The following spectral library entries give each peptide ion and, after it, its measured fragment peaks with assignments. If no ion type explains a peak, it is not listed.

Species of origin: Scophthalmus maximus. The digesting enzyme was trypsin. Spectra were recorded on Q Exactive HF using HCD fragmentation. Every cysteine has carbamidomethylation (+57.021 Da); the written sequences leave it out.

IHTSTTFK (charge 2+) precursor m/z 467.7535
110.071 48 imm H
120.080 20 imm F
129.102 36 y1-H2O
130.086 18 y1-NH3
147.113 33 y1
171.077 7 int(TS-H2O)
189.087 8 int(TS)
223.156 19 a2
239.114 9 int(HT)
251.150 62 b2
294.181 17 y2
352.200 6 b3
395.231 7 y3
402.204 62 y7-H2O(2+)
411.211 100 y7(2+)
458.752 31 precursor-H2O(2+)
496.277 4 y4
583.309 15 y5
623.317 8 b6-H2O
641.323 5 b6
666.343 9 y6-H2O
684.356 99 y6
770.381 4 b7-H2O
821.409 15 y7
Confidence: probable, 95%

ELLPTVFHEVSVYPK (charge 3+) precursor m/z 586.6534
110.071 24 imm H
120.081 50 imm F
129.102 37 y1-H2O
136.076 94 imm Y
147.113 16 y1
215.139 95 a2
243.135 69 b2
244.165 70 y2
407.228 24 y3
468.252 58 y12(3+)
553.283 18 y9(2+)
701.869 100 y12(2+)
821.439 22 y7
958.504 20 y8
1105.574 26 y9
Confidence: confident, 99%

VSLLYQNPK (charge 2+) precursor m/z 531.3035
129.102 15 y1-H2O
130.086 10 y1-NH3
136.076 61 imm Y
147.113 22 y1
159.113 25 a2
169.098 5 b2-H2O
187.108 28 b2
244.166 21 y2
282.181 40 b3-H2O
300.192 11 b3
314.208 5 int(SLL)
341.182 5 y3-NH3
358.209 18 y3
381.709 4 y6(2+)
469.240 9 y4-NH3
486.267 19 y4
519.257 4 int(LYQN)
649.330 100 y5
762.414 78 y6
875.498 38 y7
962.532 41 y8
Confidence: confident, 99%